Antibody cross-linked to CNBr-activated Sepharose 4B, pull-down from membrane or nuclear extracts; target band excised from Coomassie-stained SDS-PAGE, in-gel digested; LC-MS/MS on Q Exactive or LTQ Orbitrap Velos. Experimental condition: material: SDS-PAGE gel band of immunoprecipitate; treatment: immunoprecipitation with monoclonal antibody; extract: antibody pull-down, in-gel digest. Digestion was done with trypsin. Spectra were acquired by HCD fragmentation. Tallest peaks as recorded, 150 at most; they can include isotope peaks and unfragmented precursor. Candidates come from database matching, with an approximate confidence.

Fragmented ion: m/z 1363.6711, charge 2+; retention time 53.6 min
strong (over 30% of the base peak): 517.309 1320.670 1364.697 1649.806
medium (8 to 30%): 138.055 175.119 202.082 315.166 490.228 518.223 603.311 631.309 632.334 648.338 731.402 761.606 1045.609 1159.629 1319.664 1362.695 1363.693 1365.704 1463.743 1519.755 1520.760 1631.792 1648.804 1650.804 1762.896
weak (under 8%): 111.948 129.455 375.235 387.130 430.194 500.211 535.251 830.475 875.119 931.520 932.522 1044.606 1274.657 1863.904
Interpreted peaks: 175.119: y1 +R, 375.235: y3 +SL, 517.309: y5 +AA, 632.334: y6 +D, 731.402: y7 +V, 830.475: y8 +V, 931.520: y9 +T, 1044.606: y10 +L, 1159.629: y11 +D, 1274.657: y12 +D, 1519.755: y15 +GTS, 1648.804: y16 +E, 535.251: b5, 648.338: b6 +I, 1631.792: y16-NH3, 518.223: b5-NH3, 631.309: b6-NH3, 202.082: SN internal, 315.166: ISN internal, 430.194: SNID internal, 932.522: y9 13C, 1520.760: y15 13C
Peptide call: YGISNIDTTIEGTSDDLTVVDAASLR
How sure: 0.99
Modified residues: none; Chemical formula: C115H188N30O46; Monoisotopic mass: 2725.3294 Da; Matched intensity: 46%; Bond coverage: 14 of 25; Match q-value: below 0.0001; Source protein: Mitochondrial fission factor (MFF, Q9GZY8); Location: 272-297; Precursor neutral mass: 2725.328 Da